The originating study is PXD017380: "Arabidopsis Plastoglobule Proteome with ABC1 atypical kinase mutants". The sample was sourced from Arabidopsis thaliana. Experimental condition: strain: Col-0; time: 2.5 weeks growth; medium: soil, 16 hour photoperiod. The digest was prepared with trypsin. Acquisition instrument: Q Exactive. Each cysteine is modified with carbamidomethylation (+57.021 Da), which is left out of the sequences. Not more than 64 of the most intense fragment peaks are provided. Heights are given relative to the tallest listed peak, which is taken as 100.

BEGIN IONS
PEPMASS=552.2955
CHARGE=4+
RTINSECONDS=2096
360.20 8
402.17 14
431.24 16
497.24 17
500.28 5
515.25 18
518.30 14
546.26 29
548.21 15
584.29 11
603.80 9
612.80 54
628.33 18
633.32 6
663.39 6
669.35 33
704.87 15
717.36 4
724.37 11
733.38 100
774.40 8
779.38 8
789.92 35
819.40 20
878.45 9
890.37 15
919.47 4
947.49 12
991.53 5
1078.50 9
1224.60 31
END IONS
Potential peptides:
  QSDAILLGAIGGYKWDKNEK | 99%
PTMs: none; Intensity explained: 73%; Bond coverage: 11 of 19; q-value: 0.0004; Precursor neutral mass: 2205.153 Da; Residues the ladder does not order: Q1-I5, G12-Y13, K17-K20
Identified fragments: b5-18 at 497.24, y4-18 at 500.28, b5 at 515.25, y4 at 518.30, y9(2+) at 584.29, y10-18(2+) at 603.80, y10(2+) at 612.80, b6 at 628.33, y5 at 633.32, y11(2+) at 669.35, y12(2+) at 704.87, y13-18(2+) at 724.37, y13(2+) at 733.38, y14(2+) at 789.92, y6 at 819.40, y7 at 947.49, y10 at 1224.60